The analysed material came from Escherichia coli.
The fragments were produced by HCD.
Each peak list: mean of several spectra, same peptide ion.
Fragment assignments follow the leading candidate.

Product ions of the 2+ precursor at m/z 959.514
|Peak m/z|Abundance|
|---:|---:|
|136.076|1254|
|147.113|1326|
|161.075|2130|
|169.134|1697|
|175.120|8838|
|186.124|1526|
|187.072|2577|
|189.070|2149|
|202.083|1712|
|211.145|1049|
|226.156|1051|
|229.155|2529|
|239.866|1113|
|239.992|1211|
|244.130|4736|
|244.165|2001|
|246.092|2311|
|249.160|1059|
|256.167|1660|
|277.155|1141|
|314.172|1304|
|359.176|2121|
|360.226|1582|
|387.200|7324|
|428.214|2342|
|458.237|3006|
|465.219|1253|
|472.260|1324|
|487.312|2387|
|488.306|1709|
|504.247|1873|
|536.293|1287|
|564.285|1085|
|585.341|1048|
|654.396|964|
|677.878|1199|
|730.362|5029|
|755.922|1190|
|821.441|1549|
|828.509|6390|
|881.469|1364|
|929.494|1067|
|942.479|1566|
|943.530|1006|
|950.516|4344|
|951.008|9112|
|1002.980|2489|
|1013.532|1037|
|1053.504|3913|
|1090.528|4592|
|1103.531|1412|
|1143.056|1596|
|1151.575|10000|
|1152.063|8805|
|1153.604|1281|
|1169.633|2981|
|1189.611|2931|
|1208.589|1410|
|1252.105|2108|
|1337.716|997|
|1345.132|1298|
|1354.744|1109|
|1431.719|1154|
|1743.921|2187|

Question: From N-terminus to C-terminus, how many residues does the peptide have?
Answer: It has 17 residues.

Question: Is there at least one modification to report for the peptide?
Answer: None to report.

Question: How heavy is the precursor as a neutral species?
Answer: (m/z − 1.00728) × 2 = 1917.013 Da.

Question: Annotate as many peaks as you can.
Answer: y1+ = 175.120, y4+ = 487.312, y7+ = 828.509, y8+ = 943.530, y10+ = 1169.633, y12+ = 1354.744, y12++ = 677.878, y14++ = 755.922, y15++ = 821.441, b2+ = 277.155, b4+ = 465.219, b5+ = 564.285, b10+ = 1090.528, b13+ = 1431.719, b16+ = 1743.921, y12-NH3+ = 1337.716, a2+ = 249.160, a5+ = 536.293, prec-H2O++ = 950.516, prec-NH3++ = 951.008, internal MG-CO = 161.075, internal GK = 186.124, internal EG = 187.072, internal MG = 189.070, internal KP = 226.156, Imm-Y = 136.076

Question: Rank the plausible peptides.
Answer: YLMGVGKPEDLVEGVRR
Confidence in the match: near certain, 99%

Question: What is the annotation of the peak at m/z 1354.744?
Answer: mz=1354.744; ion=y12+; description=the last 12 residues (GKPEDLVEGVRR), charge 1+

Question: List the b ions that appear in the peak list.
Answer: b2, b4, b5, b10, b13 and b16.

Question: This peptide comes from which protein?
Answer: Queuine tRNA-ribosyltransferase (tgt, P0A847), residues 242 to 258.